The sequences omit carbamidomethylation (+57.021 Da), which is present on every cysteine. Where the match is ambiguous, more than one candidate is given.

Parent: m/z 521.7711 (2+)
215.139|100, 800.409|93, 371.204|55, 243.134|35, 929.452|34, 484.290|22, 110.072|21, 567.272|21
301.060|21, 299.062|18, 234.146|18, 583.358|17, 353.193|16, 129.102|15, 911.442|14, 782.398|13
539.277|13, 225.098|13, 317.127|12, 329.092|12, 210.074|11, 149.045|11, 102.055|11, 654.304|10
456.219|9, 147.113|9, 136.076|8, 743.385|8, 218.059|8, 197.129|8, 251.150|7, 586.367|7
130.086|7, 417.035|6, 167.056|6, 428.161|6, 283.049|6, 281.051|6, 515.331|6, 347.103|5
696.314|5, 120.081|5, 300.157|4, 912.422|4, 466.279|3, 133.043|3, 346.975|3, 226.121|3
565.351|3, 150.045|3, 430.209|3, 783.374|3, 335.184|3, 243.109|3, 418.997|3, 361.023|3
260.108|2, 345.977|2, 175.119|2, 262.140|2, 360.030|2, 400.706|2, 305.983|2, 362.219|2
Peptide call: LEGCVIHSK (0.99)
Precursor mass error: -0.1 ppm | Matched intensity: 74% | Cleavages seen: 8 of 8 | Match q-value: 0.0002 | Source protein: Riboflavin biosynthesis protein (ribC, Q18BI2) | Measured neutral mass: 1041.528 Da | Stretches of unproven order: none
Peaks accounted for:
215.139|100 (a2), 800.409|93 (y7), 371.204|55 (y3), 243.134|35 (b2), 929.452|34 (y8), 484.290|22 (y4), 110.072|21 (imm(H)), 567.272|21 (unknown)
301.060|21 (unknown), 299.062|18 (unknown), 234.146|18 (y2), 583.358|17 (y5), 353.193|16 (y3-H2O), 129.102|15 (y1-H2O), 911.442|14 (y8-H2O), 782.398|13 (y7-H2O)
539.277|13 (unknown), 225.098|13 (internal HS), 317.127|12 (internal GCV), 329.092|12 (internal EGC-H2O), 210.074|11 (unknown), 149.045|11 (unknown), 102.055|11 (imm(E)), 654.304|10 (unknown)
456.219|9 (y8-H2O++), 147.113|9 (y1), 136.076|8 (unknown), 743.385|8 (y6), 218.059|8 (internal GC), 197.129|8 (unknown), 251.150|7 (internal IH), 586.367|7 (unknown)
130.086|7 (y1-NH3), 417.035|6 (unknown), 167.056|6 (unknown), 428.161|6 (unknown), 283.049|6 (unknown), 281.051|6 (unknown), 515.331|6 (unknown), 347.103|5 (internal EGC)
696.314|5 (unknown), 120.081|5 (unknown), 300.157|4 (b3), 912.422|4 (y8-NH3), 466.279|3 (y4-H2O), 133.043|3 (imm(C(cam))), 346.975|3 (unknown), 226.121|3 (unknown)
565.351|3 (y5-H2O), 150.045|3 (unknown), 430.209|3 (internal GCVI), 783.374|3 (y7-NH3), 335.184|3 (unknown), 243.109|3 (unknown), 418.997|3 (unknown), 361.023|3 (unknown)
260.108|2 (internal CV), 345.977|2 (unknown), 175.119|2 (unknown), 262.140|2 (unknown), 360.030|2 (unknown), 400.706|2 (y7++), 305.983|2 (unknown), 362.219|2 (unknown)

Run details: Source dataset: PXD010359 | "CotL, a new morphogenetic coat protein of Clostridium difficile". The analysed material came from Clostridioides difficile 630. Experimental condition: strain: 630; material: spores; extract: total spore proteins, urea 8 M. Protein digestion was performed with trypsin. Fragmentation by HCD; spectra measured on Q Exactive HF.